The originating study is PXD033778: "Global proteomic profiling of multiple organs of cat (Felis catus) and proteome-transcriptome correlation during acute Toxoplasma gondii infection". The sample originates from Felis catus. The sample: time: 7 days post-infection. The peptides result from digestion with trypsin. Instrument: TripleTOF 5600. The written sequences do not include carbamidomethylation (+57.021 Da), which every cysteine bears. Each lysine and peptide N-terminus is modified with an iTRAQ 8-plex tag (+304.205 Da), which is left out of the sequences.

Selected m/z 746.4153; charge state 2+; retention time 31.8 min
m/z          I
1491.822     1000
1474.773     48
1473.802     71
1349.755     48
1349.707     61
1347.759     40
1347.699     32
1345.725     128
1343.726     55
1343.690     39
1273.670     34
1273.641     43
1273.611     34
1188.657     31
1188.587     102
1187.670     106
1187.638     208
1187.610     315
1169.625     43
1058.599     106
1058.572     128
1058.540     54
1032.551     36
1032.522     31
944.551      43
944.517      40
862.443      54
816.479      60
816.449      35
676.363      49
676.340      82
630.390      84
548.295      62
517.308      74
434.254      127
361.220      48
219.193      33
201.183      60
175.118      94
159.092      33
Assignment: ENQWLGVSVR, probability 99%
Molecular formula: C59[13C]7H106N19[15N]O19; Theoretical neutral mass: 1490.8148 Da; Share of listed intensity explained: 50%; Bond coverage: 8 of 9; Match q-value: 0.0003; Source protein: Integrin subunit alpha 7 (ITGA7, A0ABI7ZBG2); Observed mass: 1490.816 Da
Ion assignments: y1 (175.118); y3 (361.220); y5 (517.308); y6 (630.390); y7 (816.479); y8 (944.517); y9 (1058.572); b1 (434.254); b2 (548.295); b3 (676.363); b4 (862.443); b6 (1032.551); precursor (1491.822); imm. W (159.092)